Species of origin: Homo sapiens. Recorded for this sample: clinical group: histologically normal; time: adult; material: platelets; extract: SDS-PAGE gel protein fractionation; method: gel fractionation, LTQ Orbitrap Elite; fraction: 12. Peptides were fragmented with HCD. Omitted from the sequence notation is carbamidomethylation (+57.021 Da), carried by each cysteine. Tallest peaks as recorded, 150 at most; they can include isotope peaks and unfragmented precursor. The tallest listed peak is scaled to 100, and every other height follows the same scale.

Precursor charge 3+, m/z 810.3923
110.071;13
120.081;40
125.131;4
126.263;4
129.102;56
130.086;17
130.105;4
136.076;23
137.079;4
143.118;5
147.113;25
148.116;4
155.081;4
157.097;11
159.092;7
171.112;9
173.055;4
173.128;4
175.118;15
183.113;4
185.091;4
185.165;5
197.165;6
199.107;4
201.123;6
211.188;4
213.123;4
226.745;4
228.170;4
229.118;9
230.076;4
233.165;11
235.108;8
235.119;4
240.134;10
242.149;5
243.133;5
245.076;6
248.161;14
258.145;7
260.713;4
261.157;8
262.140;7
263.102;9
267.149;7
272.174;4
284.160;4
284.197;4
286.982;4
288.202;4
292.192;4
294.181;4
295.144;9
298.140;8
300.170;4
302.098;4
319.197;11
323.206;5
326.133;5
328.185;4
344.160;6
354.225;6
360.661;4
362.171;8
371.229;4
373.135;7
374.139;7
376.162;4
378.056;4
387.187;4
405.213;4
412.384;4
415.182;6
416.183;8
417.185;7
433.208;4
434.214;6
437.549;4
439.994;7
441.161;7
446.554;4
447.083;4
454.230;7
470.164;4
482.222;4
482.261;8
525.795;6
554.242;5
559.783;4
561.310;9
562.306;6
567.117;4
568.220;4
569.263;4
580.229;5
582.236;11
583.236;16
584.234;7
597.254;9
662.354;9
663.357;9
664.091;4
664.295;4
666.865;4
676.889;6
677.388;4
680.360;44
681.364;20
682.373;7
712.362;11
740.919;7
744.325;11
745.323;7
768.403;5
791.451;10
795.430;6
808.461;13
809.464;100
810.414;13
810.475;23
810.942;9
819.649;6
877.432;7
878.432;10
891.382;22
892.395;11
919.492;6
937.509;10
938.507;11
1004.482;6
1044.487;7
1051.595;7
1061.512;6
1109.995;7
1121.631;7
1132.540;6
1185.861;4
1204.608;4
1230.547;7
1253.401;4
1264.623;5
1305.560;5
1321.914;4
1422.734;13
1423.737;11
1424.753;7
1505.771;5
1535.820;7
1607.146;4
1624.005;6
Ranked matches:
#1 [+42.0106]-VDDLDFFIGDEAIEKPTYATK (confidence 90%)
Modifications: acetylation on the N-terminus | Formula: C111H165N23O38 | Calculated monoisotopic mass: 2428.1686 Da | Explained intensity: 36% | Bond coverage: 11 of 20 | Protein match: Actin-related protein 3 (ACTR3, P61158) | Species: Homo sapiens | Observed mass: 2428.155 Da | Stretches of unproven order: V1-F7, G9-E11, P16-T17
Labelled peaks:
120.081 → immonium F
129.102 → y1-H2O
130.086 → y1-NH3
130.105 → y1-H2O 13C
136.076 → immonium Y
137.079 → immonium Y 13C
147.113 → y1
148.116 → y1 13C
229.118 → a2
248.161 → y2
302.098 → int(GDE)
319.197 → y3
344.160 → int(PTY-H2O)
362.171 → int(PTY)
371.229 → int(IEK)
373.135 → int(GDEA)
415.182 → int(IGDE)
433.208 → int(FIGD)
482.261 → y4
525.795 → y9++
561.310 → y10++
582.236 → b5-H2O
662.354 → y6-H2O
680.360 → y6
681.364 → y6 13C
682.373 → y6 13C2
768.403 → y14++
808.461 → y7
919.492 → y8-H2O
937.509 → y8
938.507 → y8 13C
1121.631 → y10
1422.734 → y13
1423.737 → y13 13C
1424.753 → y13 13C2
1535.820 → y14